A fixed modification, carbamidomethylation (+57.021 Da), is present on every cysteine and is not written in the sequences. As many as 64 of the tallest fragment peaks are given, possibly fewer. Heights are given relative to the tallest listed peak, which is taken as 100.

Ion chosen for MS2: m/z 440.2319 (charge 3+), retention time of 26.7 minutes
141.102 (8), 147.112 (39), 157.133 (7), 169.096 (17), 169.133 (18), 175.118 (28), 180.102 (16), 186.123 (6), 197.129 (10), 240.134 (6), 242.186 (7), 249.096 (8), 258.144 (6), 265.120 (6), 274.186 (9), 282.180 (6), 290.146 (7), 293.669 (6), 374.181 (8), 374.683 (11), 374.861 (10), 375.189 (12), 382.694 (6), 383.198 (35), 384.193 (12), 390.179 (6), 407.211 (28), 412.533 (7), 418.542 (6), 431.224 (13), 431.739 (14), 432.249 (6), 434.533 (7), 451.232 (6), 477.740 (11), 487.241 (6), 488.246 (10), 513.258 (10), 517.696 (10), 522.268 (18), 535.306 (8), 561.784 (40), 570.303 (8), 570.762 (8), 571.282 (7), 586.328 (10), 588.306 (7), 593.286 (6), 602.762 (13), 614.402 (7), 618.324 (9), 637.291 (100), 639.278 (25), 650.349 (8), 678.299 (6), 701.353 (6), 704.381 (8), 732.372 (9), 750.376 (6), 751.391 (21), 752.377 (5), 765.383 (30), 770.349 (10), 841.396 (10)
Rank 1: VPPALASHQQDR (0.99)
Theoretical neutral mass: 1317.6789 Da | Error: -3.8 ppm | Protein match: Pseudouridylate synthase 1 homolog (Pus1, A0A8C2MLU4) | Location: 36-47 | Organism: Cricetulus griseus | Neutral mass: 1317.674 Da
Peak assignments: y1 (175.12), y2 (290.15), y6 (770.35), y7 (841.40), y8²⁺ (477.74), y9²⁺ (513.26), y10²⁺ (561.78), y10³⁺ (374.86), y11³⁺ (407.21), b2 (197.13), y4-NH3²⁺ (265.12), a2 (169.13)

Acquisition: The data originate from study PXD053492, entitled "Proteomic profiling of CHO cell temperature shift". The sample material stems from Cricetulus griseus. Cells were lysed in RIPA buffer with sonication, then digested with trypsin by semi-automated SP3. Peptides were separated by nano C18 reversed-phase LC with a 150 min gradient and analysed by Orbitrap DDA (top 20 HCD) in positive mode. Experimental condition: strain: CHO-K1 (monoclonal antibody producing); material: cells; medium: SFM-II; treatment: temperature shift to 31 °C. Digestion of the proteins employed trypsin. Precursors were fragmented using HCD; instrument: Orbitrap Eclipse.